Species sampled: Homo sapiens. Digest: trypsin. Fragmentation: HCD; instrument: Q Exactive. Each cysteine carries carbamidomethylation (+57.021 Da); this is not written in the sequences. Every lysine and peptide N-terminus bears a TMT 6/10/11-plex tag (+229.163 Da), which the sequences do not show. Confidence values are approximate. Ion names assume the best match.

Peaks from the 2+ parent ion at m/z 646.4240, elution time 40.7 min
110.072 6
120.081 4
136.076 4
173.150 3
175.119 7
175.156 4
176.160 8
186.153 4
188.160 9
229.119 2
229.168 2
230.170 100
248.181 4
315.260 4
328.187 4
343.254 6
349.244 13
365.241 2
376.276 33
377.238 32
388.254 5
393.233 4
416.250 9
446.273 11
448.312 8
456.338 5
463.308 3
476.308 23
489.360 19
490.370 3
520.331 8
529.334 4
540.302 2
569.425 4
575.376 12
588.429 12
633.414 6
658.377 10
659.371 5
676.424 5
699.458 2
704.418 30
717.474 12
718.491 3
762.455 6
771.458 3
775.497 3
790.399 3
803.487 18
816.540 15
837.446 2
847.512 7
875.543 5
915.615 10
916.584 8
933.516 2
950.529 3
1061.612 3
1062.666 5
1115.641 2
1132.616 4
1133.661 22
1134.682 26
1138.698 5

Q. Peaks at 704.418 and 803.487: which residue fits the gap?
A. The distance between the peaks is 99.069, which fits the residue mass of valine (V), 99.068.

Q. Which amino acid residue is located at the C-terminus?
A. K, that is, lysine.

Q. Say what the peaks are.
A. 230.170 [whole tag], 376.276 [y1], 377.238 [b1], 704.418 [b4], 489.360 [y2], 803.487 [b5], 349.244 [a1], 588.429 [y3], 915.615 [y6], 676.424 [a4], 328.187 [internal-LDV], 120.081 [imm. F], 775.497 [a5]

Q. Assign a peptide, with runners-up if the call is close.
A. FLDVVLK, probability 90%